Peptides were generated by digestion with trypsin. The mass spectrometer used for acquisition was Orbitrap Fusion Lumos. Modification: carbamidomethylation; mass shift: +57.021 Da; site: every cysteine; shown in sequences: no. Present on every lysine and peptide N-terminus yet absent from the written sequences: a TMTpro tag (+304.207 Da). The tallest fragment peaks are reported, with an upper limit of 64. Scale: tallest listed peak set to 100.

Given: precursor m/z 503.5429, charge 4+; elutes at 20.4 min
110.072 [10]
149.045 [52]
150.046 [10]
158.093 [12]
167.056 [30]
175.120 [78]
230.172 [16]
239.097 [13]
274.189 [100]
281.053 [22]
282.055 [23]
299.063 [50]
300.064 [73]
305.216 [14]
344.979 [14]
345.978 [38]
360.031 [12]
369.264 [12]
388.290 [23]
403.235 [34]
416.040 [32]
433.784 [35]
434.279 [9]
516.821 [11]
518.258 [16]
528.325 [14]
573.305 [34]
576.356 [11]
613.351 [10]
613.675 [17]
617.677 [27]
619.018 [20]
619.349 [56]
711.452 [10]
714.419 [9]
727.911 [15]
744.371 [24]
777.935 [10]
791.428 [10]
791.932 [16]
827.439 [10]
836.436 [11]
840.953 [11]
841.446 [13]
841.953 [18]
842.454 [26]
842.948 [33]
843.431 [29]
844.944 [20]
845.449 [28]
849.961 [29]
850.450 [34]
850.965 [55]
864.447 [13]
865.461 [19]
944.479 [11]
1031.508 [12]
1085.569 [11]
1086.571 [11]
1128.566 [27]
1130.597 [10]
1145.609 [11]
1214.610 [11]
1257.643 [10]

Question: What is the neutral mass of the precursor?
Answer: Result 2010.142 Da; calc: (m/z − 1.00728) × 4.

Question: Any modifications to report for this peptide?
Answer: Negative.

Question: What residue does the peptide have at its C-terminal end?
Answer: R (arginine).

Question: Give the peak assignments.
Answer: y1 +R = 175.120, y2 +V = 274.189, y3 +E = 403.235, y4 +D = 518.258, y10 = 1145.609, y10^2+ = 573.305, b1^2+ +K = 369.264, b2^2+ +E = 433.784, b5^2+ +PST = 576.356, y1-NH3 = 158.093, y6-NH3 = 744.371, y7-H2O = 842.454, y7-NH3 = 843.431, y8-NH3 = 944.479, y9-NH3 = 1031.508, y10-NH3 = 1128.566, b4-H2O^2+ = 516.821, tag ion = 305.216

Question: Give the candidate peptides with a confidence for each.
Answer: KEPSTVSRDEVR
Assignment confidence: near certain

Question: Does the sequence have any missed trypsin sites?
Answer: 2, namely after K1 and R8.